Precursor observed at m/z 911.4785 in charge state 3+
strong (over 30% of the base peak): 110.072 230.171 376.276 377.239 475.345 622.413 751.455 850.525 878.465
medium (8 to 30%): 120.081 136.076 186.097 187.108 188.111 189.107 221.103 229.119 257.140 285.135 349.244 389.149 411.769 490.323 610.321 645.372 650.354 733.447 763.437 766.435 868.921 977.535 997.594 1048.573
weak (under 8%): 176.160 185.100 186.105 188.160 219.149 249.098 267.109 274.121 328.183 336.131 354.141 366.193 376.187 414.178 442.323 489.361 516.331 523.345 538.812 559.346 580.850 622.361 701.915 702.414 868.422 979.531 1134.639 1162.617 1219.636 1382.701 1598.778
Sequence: [TMT6plex]-FIC[Carbamidomethyl]LDVANGYSEHFVEFVK[TMT6plex]
ID confidence: firm
Molecular formula: C122[13C]8H192N26[15N]2O34S
Theoretical neutral mass: 2731.4086 Da
Share of listed intensity explained: 78%
Backbone bonds with an ion: 17 of 18
Source protein: GMP reductase 1 (Gmpr, Q9DCZ1)
Residues: 125-143
Protein's organism: Mus musculus
Neutral mass: 2731.414 Da
Annotated peaks: {"immonium H": 110.07, "immonium F": 120.08, "immonium Y": 136.08, "int LD": 229.12, "whole tag": 230.17, "int EH-H2O": 249.10, "int HF-CO": 257.14, "int EH": 267.11, "int IC[Carbamidomethyl]": 274.12, "int HF": 285.14, "int SEH-H2O": 336.13, "a1": 349.24, "int SEH": 354.14, "int FVE": 376.19, "y1": 376.28, "b1": 377.24, "int C[Carbamidomethyl]LD": 389.15, "int EHF": 414.18, "y2": 475.35, "b2": 490.32, "a3": 622.36, "y3": 622.41, "b3": 650.35, "y4-H2O": 733.45, "y4": 751.46, "b4": 763.44, "y5": 850.53, "b13++": 868.42, "b5": 878.47, "b6": 977.54, "y6": 997.59, "b7": 1048.57, "b8": 1162.62, "b9": 1219.64, "b10": 1382.70, "b12": 1598.78}

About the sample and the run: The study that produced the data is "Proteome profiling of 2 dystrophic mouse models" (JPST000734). This sample is of Mus musculus origin. Conditions of this sample: strain: C57BL/6 background; material: tibialis anterior muscle; health: mixed: healthy and Duchenne muscular dystrophy models; time: 80 weeks of age; multiplexed genotypes: wild type, mdx, mdx52 (3 mice each); fraction: IEF fraction 58. The digestion used trypsin. Fragmentation by HCD; spectra measured on Q Exactive.